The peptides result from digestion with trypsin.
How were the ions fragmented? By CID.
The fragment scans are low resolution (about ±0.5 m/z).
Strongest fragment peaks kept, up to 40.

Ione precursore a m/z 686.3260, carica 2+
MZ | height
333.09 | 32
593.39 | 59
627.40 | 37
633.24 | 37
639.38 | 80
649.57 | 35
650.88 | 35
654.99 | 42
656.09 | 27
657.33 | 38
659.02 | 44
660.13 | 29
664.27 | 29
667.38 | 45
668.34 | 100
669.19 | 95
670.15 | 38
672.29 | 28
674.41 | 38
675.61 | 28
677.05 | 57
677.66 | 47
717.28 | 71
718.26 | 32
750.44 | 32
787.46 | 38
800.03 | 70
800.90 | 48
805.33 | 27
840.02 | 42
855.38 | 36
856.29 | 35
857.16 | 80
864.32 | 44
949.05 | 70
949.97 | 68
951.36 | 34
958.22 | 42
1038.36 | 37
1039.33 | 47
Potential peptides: {"DAFSSFGEVVDAK": "99%"}
Elemental formula: C61H90N14O22 | Precursor error: +1.5 ppm | Intensity explained: 22% | Backbone bonds with an ion: 6 of 12 | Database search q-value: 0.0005 | Neutral mass: 1370.637 Da | Order taken from the database: D1-A2, G7-V10, D11-K13
Fragment annotation: 333.09 = y_3 | 717.28 = y_7 | 864.32 = y_8 | 951.36 = y_9 | 1038.36 = y_10 | 593.39 = y_11²⁺ | 1039.33 = b_10 | 677.05 = precursor-H2O²⁺ | 718.26 = y_7 13C